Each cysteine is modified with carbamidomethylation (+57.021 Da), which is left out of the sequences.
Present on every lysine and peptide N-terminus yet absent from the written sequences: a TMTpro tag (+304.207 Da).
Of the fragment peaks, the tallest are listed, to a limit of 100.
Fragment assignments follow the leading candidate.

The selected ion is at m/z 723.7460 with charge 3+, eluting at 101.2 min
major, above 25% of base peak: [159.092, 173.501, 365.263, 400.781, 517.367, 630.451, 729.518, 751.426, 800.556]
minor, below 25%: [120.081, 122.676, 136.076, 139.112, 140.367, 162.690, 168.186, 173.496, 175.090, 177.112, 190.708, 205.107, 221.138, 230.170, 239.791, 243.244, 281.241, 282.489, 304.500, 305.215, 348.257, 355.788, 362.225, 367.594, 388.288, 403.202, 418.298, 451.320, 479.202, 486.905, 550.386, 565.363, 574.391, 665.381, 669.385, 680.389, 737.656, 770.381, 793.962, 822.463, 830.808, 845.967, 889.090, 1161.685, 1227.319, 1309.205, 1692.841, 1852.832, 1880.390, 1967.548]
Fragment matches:
800.556,b5
630.451,b3
729.518,b4
159.092,W immonium
517.367,b2
751.426,y4
305.215,tag ion
451.320,y1
680.389,y3
565.363,y2
418.298,b1
1161.685,b8
822.463,y5
ID: IVLVAMETWAADNK (prob. 99%)
Modifications: only the fixed ones; Elemental formula: C86[13C]14H163N19[15N]4O27S; Measured neutral mass: 2168.216 Da; Order taken from the database: M6-T8

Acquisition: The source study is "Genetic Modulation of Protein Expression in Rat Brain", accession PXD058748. In terms of species, the sample is from Rattus norvegicus. Sample details: material: whole brain. Cleavage enzyme: trypsin. Instrument: Orbitrap Fusion, HCD.